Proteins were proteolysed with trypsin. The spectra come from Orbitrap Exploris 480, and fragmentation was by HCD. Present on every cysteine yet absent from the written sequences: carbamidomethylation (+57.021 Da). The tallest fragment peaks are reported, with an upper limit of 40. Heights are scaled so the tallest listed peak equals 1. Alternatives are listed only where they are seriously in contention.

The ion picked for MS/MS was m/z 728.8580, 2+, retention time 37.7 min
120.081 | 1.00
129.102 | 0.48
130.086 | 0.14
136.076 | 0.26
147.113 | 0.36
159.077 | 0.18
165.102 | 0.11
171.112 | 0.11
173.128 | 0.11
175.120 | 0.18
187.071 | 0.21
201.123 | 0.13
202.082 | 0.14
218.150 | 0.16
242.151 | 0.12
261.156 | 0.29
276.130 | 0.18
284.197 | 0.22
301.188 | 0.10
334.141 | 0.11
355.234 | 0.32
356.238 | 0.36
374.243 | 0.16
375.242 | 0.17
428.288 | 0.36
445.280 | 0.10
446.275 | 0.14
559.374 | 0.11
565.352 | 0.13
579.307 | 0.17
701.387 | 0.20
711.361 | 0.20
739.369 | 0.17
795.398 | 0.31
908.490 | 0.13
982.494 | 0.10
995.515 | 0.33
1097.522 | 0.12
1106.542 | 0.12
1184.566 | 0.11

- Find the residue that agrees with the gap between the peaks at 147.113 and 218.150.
  The spacing comes out at 71.037. That corresponds to alanine (A), residue mass 71.037.

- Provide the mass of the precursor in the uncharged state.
  Using (m/z − 1.00728) × 2, the mass is 1455.701 Da.

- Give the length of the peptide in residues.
  Peptide length = 13 residues.

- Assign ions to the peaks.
  y1+ = 147.113 | y2+ = 218.150 | y4+ = 428.288 | y5+ = 565.352 | y7+ = 795.398 | y8+ = 908.490 | y9+ = 995.515 | b2+ = 187.071 | b3+ = 334.141 | y1-H2O+ = 129.102 | y1-NH3+ = 130.086 | y2-NH3+ = 201.123 | y10-NH3+ = 1106.542 | a2+ = 159.077 | immonium F = 120.081

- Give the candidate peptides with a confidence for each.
  DAFQSIN[Deamidated]DHPLAK [strong, 95%]

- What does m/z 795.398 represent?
  At m/z 795.398: y7+, corresponding to the last 7 residues (NDHPLAK), charge 1+.

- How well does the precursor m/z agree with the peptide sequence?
  With a calculated m/z of 728.8570, the error comes to +1.4 ppm.

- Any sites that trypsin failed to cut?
  Count: 0.